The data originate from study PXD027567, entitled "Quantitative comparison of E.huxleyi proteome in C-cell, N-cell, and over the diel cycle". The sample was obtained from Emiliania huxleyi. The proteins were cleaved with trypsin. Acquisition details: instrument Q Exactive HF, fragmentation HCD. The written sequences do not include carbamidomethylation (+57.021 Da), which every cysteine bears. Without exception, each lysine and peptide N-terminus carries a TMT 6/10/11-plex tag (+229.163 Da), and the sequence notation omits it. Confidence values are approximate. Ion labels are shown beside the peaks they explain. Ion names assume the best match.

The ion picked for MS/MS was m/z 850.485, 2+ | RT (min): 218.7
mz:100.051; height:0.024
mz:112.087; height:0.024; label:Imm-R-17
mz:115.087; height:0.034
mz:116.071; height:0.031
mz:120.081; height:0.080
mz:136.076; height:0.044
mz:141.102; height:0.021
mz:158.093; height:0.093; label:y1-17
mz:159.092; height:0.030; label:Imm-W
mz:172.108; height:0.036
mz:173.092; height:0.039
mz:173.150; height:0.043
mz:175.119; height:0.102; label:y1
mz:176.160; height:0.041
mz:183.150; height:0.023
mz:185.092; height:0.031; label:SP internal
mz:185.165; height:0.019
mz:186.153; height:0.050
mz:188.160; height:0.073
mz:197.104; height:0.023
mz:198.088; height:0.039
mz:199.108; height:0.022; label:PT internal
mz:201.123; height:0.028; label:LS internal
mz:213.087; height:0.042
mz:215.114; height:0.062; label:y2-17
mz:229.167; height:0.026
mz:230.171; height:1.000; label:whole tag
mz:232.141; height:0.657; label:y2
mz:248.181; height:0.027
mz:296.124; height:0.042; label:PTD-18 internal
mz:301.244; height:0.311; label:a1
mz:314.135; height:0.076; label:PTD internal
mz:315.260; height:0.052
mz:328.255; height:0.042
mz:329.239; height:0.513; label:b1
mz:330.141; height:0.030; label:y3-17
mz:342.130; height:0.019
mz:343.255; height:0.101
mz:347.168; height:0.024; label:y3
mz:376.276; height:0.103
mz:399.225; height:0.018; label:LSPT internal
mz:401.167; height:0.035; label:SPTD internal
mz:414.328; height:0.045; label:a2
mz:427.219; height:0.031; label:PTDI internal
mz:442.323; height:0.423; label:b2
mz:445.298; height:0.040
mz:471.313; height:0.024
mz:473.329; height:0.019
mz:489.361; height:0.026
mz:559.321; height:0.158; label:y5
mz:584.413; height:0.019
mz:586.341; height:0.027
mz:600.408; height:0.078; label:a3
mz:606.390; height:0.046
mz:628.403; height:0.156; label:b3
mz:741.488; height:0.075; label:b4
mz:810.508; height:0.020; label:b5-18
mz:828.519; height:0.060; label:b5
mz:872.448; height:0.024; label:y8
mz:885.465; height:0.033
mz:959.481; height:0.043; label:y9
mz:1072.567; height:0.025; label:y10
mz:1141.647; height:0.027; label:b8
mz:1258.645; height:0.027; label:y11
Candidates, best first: {"VLWLSPTDIVDGR": "99%"}
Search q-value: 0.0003 | Order taken from the database: P6-D8, I9-V10